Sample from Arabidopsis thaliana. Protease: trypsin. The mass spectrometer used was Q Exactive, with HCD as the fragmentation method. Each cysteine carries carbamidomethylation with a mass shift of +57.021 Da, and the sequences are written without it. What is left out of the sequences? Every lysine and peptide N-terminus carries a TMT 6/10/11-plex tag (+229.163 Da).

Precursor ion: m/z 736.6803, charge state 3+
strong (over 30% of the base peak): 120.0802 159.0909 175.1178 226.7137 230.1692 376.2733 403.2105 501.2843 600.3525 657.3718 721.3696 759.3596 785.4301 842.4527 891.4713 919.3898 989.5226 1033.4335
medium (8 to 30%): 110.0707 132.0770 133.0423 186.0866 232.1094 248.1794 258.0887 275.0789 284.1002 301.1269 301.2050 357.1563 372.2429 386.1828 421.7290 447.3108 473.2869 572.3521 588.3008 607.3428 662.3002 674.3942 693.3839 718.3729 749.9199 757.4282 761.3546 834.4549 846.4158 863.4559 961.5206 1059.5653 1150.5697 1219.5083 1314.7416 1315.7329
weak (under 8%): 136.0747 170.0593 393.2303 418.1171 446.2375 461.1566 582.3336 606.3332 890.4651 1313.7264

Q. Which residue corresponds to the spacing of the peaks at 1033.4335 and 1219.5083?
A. The gap equals 186.0748 and corresponds to tryptophan (W), which has a residue mass of 186.0793.

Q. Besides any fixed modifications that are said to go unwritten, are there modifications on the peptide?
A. Nope.

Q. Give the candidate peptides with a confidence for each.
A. {"AAEVGQGFWNCPCVPMR": "99%"}

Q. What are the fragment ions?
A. 175.1178 (y1 +R), 403.2105 (y3 +PM), 759.3596 (y6 +PCV), 919.3898 (y7 +C), 1033.4335 (y8 +N), 1219.5083 (y9 +W), 301.2050 (b1 +A), 372.2429 (b2 +A), 501.2843 (b3 +E), 600.3525 (b4 +V), 657.3718 (b5 +G), 785.4301 (b6 +Q), 842.4527 (b7 +G), 989.5226 (b8 +F), 386.1828 (y3-17), 473.2869 (a3), 572.3521 (a4), 757.4282 (a6), 961.5206 (a8), 186.0866 (internal GQ), 258.0887 (internal CP), 275.0789 (internal NC), 301.1269 (internal WN), 357.1563 (internal PCV), 418.1171 (internal CPC), 461.1566 (internal WNC), 120.0802 (immonium F), 133.0423 (immonium C(cam)), 159.0909 (immonium W), 230.1692 (tag ion)

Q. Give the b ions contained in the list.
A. b1, b2, b3, b4, b5, b6, b7 and b8.

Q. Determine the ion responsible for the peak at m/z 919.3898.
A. At m/z 919.3898 the ion is y7, which denotes the last 7 residues (CPCVPMR), charge 1+.

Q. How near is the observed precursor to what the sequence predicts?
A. The deviation from the calculated m/z of 736.6832 is -3.9 ppm.